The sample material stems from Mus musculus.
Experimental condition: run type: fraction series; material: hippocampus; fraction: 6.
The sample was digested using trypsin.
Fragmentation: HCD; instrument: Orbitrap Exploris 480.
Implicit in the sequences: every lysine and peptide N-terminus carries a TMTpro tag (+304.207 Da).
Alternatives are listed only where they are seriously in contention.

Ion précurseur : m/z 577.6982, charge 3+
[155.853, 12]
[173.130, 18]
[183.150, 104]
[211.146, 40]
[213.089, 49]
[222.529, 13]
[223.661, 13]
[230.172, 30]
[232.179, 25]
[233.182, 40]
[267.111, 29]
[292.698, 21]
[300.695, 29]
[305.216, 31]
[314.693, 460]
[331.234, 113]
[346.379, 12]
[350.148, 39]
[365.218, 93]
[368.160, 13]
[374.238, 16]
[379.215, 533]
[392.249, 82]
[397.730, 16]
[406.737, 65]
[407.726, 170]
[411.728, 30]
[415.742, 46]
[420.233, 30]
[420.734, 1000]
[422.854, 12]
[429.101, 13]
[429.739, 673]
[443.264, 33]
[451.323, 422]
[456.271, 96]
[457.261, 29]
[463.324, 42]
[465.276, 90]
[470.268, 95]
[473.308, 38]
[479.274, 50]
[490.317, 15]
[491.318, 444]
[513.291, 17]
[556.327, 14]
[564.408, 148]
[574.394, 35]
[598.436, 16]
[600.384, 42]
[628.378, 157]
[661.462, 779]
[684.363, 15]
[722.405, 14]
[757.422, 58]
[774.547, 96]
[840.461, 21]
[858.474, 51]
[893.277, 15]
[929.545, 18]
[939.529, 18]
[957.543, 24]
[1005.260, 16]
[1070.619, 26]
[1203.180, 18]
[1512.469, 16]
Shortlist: {"SVHETVLPIK": "firm, 99%"}
Chemical formula: C67[13C]14H137N15[15N]4O21
Theoretical neutral mass: 1730.0588 Da
Mass error: +8.1 ppm
Matched intensity: 83%
Bond coverage: 9 of 9
Source protein: Methyl-CpG-binding protein 2 (Mecp2, Q9Z2D6)
Species: Mus musculus
Ion assignments:
y1	451.323
y2	564.408
y3	661.462
y3^2+	331.234
y4	774.547
b1	392.249
b2	491.318
b3	628.378
b3^2+	314.693
b4	757.422
b4^2+	379.215
b5	858.474
b5^2+	429.739
b6	957.543
b6^2+	479.274
b7	1070.619
b2-H2O	473.308
b5-H2O	840.461
b5-H2O^2+	420.734
b6-H2O	939.529
b6-H2O^2+	470.268
a2	463.324
a3	600.384
a6	929.545
internal-LP-CO	183.150
internal-LP	211.146
internal-HE	267.111
internal-HET-H2O	350.148
internal-HET	368.160
cleaved tag	305.216